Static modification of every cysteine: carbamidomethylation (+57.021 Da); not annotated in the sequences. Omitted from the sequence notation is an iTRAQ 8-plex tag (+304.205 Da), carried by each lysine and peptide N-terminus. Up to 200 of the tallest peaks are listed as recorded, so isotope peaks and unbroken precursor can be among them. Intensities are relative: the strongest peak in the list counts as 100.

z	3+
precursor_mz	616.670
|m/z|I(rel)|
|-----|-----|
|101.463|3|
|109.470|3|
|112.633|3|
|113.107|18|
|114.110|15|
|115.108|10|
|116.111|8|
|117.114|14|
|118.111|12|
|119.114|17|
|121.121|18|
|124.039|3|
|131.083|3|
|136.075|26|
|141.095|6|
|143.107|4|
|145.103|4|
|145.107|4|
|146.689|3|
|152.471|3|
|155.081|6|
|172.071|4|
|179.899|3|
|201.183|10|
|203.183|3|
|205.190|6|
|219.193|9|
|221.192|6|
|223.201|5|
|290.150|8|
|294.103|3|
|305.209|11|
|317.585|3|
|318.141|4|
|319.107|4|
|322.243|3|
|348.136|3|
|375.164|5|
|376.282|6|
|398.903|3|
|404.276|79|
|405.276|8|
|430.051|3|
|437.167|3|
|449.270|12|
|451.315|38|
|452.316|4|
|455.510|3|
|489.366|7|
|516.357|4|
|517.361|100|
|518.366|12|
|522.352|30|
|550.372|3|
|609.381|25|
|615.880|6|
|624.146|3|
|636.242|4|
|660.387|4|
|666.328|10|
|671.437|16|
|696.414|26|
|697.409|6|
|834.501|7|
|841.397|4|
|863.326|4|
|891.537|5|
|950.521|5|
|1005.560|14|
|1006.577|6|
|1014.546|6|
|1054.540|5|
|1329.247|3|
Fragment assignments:
ion	m/z
reporter	113.107
reporter	114.110
reporter	115.108
reporter	116.111
reporter	117.114
reporter	118.111
reporter	119.114
reporter	121.121
imm(Y)	136.075
int(PG)	155.081
int(GGG)	172.071
intact tag	305.209
int(PGY)	318.141
int(GGGM(ox))	319.107
int(PGYG)	375.164
a1	376.282
b1	404.276
b1+i	405.276
y1	451.315
y1+i	452.316
a2	489.366
b2	517.361
b2+i	518.366
y2	522.352
y3	609.381
y11^2	666.328
b4	671.437
y4	696.414
b5	834.501
b8	1005.560
Call: VIPGYGGGM(ox)SSAK [0.99]
Elemental formula: C67[13C]14H134N20[15N]2O24S
Matched intensity: 74%
Protein: Enoyl-[acyl-carrier-protein] reductase (NADH) (PTTT1_LOCUS28402, A0A8J9S8F9)
Protein's organism: Phaeodactylum tricornutum
Observed mass: 1846.988 Da
Order not shown by the fragments: P3-G4

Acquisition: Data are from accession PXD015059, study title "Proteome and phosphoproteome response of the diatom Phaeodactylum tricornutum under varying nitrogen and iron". Sampled organism(s): Phaeodactylum tricornutum. The sample: material: cells. The peptides come from proteins digested with trypsin. Acquisition instrument: LTQ Orbitrap Velos.